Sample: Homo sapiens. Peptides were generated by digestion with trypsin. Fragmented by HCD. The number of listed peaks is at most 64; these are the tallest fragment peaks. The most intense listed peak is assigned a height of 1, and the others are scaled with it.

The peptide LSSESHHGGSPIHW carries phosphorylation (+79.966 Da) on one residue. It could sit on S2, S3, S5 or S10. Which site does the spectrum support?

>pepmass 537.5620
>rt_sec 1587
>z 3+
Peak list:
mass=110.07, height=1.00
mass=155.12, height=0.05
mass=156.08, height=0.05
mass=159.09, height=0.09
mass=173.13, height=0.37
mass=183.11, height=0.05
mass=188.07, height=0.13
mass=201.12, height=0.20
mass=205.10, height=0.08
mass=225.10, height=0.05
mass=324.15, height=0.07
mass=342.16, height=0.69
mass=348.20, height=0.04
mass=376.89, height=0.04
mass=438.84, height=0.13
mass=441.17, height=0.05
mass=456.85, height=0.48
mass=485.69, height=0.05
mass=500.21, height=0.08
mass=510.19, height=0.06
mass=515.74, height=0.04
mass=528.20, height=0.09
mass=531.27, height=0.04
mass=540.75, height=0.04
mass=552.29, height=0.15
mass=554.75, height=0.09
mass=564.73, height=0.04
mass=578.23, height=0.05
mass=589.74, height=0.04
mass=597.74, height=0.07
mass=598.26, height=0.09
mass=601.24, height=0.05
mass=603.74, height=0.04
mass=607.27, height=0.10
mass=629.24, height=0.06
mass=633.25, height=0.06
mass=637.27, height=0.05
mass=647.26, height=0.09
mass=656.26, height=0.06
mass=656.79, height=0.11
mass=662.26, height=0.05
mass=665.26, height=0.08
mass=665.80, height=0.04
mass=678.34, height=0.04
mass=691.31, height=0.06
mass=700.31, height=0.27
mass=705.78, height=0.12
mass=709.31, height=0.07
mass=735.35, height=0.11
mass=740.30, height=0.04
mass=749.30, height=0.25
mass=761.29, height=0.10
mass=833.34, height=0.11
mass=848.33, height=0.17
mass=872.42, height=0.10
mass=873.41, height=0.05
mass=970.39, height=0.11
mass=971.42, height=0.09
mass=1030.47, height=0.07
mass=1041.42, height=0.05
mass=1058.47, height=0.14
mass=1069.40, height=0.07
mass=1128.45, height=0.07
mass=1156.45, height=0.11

Modification site S10, peptide LSSESHHGGS(ph)PIHW. Fits S10, not S5: y8^2 at 485.69, y7 at 833.34 and y8 at 970.39. S10 fits y10^2 at 597.74, y7 at 833.34 and y8 at 970.39; the alternative, S3, fails to. The site that agrees with b2 at 201.12, y12^2 at 705.78 and y7 at 833.34 is S10 and not S2.

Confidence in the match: 0.99
Annotation: 110.07 is imm H, 159.09 is imm W, 173.13 is a2, 183.11 is b2-18, 201.12 is b2, 205.10 is y1, 225.10 is internal-SH, 324.15 is y2-18, 342.16 is y2, 348.20 is internal-PIH, 441.17 is internal-SESH, 485.69 is y8^2, 552.29 is y4, 597.74 is y10^2, 656.79 is y12-98^2, 662.26 is y11^2, 678.34 is y6-98, 700.31 is y13-98^2, 705.78 is y12^2, 735.35 is y7-98, 749.30 is y13^2, 833.34 is y7, 872.42 is y8-98, 970.39 is y8, 1058.47 is b11-98, 1156.45 is b11